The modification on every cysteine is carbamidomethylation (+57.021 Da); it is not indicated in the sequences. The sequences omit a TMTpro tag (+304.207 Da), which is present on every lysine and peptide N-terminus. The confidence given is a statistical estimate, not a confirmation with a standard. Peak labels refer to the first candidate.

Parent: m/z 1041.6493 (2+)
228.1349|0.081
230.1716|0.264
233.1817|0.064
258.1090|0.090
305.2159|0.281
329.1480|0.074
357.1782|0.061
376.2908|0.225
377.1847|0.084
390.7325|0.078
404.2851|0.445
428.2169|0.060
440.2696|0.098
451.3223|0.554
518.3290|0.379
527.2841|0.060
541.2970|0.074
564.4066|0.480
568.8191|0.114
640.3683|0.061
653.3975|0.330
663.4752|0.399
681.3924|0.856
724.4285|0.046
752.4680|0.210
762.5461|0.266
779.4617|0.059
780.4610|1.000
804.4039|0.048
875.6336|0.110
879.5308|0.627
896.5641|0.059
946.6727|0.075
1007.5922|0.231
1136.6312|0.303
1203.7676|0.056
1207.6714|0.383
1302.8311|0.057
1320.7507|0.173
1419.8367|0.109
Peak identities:
451.3223 y(1)+
564.4066 y(2)+
663.4752 y(3)+
762.5461 y(4)+
875.6336 y(5)+
946.6727 y(6)+
1203.7676 y(8)+
1302.8311 y(9)+
404.2851 b(1)+
518.3290 b(2)+
681.3924 b(3)+
780.4610 b(4)+
879.5308 b(5)+
1007.5922 b(6)+
1136.6312 b(7)+
1207.6714 b(8)+
1320.7507 b(9)+
1419.8367 b(10)+
376.2908 a(1)+
653.3975 a(3)+
752.4680 a(4)+
228.1349 VQ internal
258.1090 QE internal
329.1480 QEA internal
357.1782 VQE internal
377.1847 NYV internal
428.2169 VQEA internal
305.2159 cleaved tag
Call: VNYVVQEAIVVIK [0.99]
Modifications: only the fixed ones | Molecular formula: C85[13C]14H166N18[15N]4O25 | Theoretical neutral mass: 2081.2746 Da | Error: +4.6 ppm | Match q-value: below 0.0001 | Source protein: AP-1 complex subunit beta-1 (Ap1b1, O35643) | Protein positions: 403-415 | Organism: Mus musculus | Stretches of unproven order: none

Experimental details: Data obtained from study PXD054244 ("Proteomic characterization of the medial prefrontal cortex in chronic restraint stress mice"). Origin (species): Mus musculus. Experimental condition: material: medial prefrontal cortex. Protease for the digest: trypsin. Mass spectrometer used: Orbitrap Fusion Lumos.